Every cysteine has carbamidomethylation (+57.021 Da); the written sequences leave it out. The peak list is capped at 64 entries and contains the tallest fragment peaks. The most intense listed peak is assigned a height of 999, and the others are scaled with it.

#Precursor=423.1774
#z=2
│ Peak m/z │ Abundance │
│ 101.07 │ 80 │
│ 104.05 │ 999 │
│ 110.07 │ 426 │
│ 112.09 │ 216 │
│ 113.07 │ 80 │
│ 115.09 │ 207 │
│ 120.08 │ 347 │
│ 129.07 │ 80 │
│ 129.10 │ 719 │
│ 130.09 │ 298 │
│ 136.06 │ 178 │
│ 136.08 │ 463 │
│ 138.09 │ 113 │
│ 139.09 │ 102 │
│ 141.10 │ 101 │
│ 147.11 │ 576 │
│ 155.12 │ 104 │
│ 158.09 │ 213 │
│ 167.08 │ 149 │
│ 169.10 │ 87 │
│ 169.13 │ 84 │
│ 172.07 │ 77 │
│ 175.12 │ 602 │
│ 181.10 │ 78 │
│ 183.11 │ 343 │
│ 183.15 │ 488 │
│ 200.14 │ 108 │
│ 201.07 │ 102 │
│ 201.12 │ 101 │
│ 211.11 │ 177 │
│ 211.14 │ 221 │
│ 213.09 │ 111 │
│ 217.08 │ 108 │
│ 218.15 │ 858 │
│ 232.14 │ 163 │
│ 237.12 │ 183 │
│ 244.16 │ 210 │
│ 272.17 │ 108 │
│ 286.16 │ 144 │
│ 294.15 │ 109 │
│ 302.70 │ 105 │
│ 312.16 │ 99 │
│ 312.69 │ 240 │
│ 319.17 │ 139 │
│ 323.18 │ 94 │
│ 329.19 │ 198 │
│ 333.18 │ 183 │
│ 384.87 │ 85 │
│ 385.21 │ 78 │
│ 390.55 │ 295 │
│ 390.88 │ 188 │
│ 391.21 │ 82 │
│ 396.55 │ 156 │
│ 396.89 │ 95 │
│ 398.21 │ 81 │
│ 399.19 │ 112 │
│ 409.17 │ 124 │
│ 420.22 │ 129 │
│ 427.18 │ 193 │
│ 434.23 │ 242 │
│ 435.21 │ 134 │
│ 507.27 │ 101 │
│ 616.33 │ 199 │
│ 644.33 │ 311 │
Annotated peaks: 147.11 [y1]; 218.15 [y2]; 333.18 [y3]; 434.23 [y4]; 129.10 [y1-H2O]; 130.09 [y1-NH3]; 200.14 [y2-H2O]; 201.12 [y2-NH3]; 616.33 [y6-H3PO4]; 201.07 [b2-H3PO4]; 104.05 [imm. M]
Peptide candidates:
* MS[Phospho]ITDAK: 99%
PTMs: phosphorylation on S2
Share of listed intensity explained: 32%
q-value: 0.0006
Protein's organism: Neurospora crassa
Order not shown by the fragments: M1-I3

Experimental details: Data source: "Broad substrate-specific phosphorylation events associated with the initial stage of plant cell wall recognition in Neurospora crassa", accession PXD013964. Species sampled: Neurospora crassa. Enzyme: trypsin. Instrument used: Q Exactive.